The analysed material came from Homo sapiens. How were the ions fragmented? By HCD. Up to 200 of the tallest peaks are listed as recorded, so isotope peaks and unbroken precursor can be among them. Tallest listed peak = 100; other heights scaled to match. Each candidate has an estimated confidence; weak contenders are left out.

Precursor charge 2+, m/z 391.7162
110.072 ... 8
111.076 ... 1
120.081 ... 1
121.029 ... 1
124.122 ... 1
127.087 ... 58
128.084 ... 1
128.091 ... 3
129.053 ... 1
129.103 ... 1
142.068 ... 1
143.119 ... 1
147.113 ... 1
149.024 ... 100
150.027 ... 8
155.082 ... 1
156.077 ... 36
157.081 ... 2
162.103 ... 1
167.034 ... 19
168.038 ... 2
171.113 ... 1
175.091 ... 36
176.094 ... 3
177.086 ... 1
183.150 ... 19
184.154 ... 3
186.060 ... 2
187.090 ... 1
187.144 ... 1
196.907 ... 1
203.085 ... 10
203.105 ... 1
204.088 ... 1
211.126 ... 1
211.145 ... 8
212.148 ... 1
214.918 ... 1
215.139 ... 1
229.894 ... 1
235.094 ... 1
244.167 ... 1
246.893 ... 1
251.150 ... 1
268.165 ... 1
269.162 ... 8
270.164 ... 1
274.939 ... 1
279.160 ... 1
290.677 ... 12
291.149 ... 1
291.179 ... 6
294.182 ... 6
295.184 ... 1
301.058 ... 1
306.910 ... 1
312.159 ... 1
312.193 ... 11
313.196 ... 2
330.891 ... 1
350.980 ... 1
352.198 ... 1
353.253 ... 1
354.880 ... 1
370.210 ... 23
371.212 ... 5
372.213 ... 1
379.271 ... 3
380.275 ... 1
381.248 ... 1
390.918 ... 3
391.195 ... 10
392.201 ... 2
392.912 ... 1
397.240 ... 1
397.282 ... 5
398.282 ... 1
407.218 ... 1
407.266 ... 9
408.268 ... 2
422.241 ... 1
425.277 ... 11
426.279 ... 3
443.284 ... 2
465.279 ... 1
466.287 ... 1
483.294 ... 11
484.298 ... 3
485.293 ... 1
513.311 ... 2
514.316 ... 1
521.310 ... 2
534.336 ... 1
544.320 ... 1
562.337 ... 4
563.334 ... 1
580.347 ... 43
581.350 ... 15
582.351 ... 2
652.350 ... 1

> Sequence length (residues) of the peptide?
It has 7 residues.

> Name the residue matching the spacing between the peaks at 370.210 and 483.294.
Difference 113.084, in line with leucine or isoleucine (L/I) (residue mass 113.084).

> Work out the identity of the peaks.
y(1)+ +H 156.08
y(2)+ +L 269.16
y(3)+ +T 370.21
y(4)+ +I 483.29
y(5)+ +P 580.35
y(5)++ 290.68
b(2)+ +AM 203.09
y(2)-H2O+ 251.15
y(3)-H2O+ 352.20
y(4)-H2O+ 465.28
y(5)-H2O+ 562.34
a(2)+ 175.09
int PI-CO 183.15
int IT-CO 187.14
int PI 211.15
int IT 215.14
int PIT-H2O 294.18
int PIT 312.19
int PITL 425.28
imm(H) 110.07
imm(H) M+1 111.08
y(1)+ M+1 157.08
a(2)+ M+1 176.09
int PI-CO M+1 184.15
b(2)+ M+1 204.09
int PI M+1 212.15
y(2)+ M+1 270.16
y(5)++ M+1 291.18
int PIT-H2O M+1 295.18
int PIT M+1 313.20
y(3)+ M+1 371.21
y(3)+ M+2 372.21
int PITL M+1 426.28
y(4)-H2O+ M+1 466.29
y(4)+ M+1 484.30
y(5)+ M+1 581.35
y(5)+ M+2 582.35

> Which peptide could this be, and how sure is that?
AMPITLH (99%)

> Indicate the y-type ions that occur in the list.
y1, y2, y3, y4 and y5.